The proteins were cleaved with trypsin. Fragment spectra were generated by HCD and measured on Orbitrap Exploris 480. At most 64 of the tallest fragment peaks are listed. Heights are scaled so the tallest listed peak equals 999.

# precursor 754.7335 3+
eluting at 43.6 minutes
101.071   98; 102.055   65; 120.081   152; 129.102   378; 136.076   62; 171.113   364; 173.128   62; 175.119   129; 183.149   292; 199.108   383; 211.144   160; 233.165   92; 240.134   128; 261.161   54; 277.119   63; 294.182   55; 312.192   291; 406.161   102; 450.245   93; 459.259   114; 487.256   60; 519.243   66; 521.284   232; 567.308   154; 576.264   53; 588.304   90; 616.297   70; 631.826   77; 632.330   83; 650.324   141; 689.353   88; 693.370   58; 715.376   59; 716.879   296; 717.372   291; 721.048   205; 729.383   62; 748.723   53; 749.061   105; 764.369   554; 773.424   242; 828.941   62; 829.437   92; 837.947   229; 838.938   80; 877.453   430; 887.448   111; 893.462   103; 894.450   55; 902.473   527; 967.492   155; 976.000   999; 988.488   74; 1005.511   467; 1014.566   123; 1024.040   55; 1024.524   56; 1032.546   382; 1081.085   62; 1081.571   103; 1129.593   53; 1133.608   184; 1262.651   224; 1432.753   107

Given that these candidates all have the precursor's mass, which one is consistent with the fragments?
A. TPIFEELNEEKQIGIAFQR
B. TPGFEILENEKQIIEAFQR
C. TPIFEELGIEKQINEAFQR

Candidate C, TPIFEELGIEKQINEAFQR. Series b and y, matched ions: 15 for A, 8 for B and 24 for C.

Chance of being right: 99%
Ions assigned: imm(Q) (101.071); imm(E) (102.055); imm(F) (120.081); a_2+ (171.113); y_1+ (175.119); int PI-CO (183.149); b_2+ (199.108); int PI (211.144); int IF-CO (233.165); int IF (261.161); int FE (277.119); b_3-H2O+ (294.182); b_3+ (312.192); int FEE (406.161); y_3+ (450.245); b_4+ (459.259); int PIFE (487.256); int IFEE (519.243); y_4+ (521.284); y_9++ (567.308); b_5+ (588.304); int PIFEE (616.297); y_10++ (631.826); y_10++ 13C (632.330); y_5+ (650.324); b_12++ (693.370); y_12++ (716.879); y_18+++ (721.048); int PIFEEL (729.383); parent-H2O+++ (748.723); parent-NH3+++ (749.061); y_6+ (764.369); y_13++ (773.424); y_14-H2O++ (828.941); y_14-NH3++ (829.437); y_14++ (837.947); y_7+ (877.453); b_8+ (887.448); y_15-H2O++ (893.462); y_15++ (902.473); y_16-NH3++ (967.492); y_16++ (976.000); y_8-NH3+ (988.488); y_8+ (1005.511); y_17++ (1032.546); y_9+ (1133.608); y_10+ (1262.651); y_12+ (1432.753)